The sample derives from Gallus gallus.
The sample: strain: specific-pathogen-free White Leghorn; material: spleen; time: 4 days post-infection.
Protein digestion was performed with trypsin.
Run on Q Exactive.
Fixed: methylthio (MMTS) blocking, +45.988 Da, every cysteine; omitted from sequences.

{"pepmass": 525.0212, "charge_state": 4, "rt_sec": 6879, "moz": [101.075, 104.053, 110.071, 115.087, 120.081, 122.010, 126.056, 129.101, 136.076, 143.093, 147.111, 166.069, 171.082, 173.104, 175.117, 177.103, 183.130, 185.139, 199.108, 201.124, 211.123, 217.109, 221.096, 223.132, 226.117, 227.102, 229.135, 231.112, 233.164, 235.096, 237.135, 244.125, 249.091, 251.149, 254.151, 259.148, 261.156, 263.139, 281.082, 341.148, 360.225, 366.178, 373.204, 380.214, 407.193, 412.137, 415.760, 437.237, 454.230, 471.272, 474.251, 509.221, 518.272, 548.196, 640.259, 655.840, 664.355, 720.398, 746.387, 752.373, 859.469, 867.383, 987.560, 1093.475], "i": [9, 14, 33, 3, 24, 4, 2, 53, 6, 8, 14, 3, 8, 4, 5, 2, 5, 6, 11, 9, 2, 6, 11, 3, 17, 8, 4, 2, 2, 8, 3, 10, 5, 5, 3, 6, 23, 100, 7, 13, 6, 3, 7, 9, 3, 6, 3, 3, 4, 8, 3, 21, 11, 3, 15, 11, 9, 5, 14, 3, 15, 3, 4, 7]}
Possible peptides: {"QGIVHLDLKPENIMCVNK": "very likely, 90%"}
Molecular formula: C90H153N25O26S3; Monoisotopic mass: 2096.0581 Da; Share of listed intensity explained: 43%; Precursor neutral mass: 2096.056 Da; Stretches of unproven order: Q1-K9, P10-E11, N12-I13
Marked peaks:
104.053	Imm-M
110.071	Imm-H
129.101	y1-H2O
147.111	y1
244.125	y2-NH3
259.148	b5-H2O^2+
261.156	y2
360.225	y3
366.178	internal-HLD
373.204	b7-H2O^2+
454.230	internal-PENI
509.221	y4
518.272	b5-NH3
640.259	y5
664.355	b12-NH3^2+
720.398	b13-H2O^2+
746.387	b7-NH3
859.469	b8-NH3
867.383	y7
987.560	b9-NH3
1093.475	y9